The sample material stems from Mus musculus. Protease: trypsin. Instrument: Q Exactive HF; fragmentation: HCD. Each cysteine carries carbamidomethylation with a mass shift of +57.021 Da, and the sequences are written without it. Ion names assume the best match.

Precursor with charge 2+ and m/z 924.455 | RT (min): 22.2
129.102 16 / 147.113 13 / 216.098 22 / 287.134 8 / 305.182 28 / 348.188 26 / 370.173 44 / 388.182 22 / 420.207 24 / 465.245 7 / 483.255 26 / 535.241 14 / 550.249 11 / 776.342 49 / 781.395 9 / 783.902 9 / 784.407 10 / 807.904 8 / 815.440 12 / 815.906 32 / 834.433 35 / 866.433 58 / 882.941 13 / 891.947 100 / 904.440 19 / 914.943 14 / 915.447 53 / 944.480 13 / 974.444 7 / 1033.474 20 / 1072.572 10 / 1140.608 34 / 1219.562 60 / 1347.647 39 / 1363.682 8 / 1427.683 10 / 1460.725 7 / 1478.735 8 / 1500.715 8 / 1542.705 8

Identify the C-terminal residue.
That is lysine (K).

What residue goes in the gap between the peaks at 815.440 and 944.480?
A gap of 129.040 fits glutamate (E), residue mass 129.043.

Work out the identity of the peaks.
  147.113 y(1) +K
  348.188 y(4) +GGS
  550.249 y(6) +SD
  776.342 y(8) +PE
  904.440 y(9) +K
  1033.474 y(10) +E
  1219.562 y(11) +W
  1347.647 y(12) +K
  1460.725 y(13) +I
  781.395 y(14)²⁺ +T
  216.098 b(2) +NT
  287.134 b(3) +A
  388.182 b(4) +T
  815.440 b(7) +IKW
  944.480 b(8) +E
  1072.572 b(9) +K
  1500.715 b(13)
  807.904 b(15)²⁺ +GG
  129.102 y(1)-H2O
  370.173 b(4)-H2O
  483.255 b(5)-H2O
  915.447 prec-H2O²⁺

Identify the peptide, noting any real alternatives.
NTATIKWEKPESDGGSK
P(correct): 90%
Likely interfering peptide: DTPPKREEM[Oxidation]VLDDSAK [z=2] - y(3) 305.182, y(4) 420.207, b(12) 1427.683, b(13) 1542.705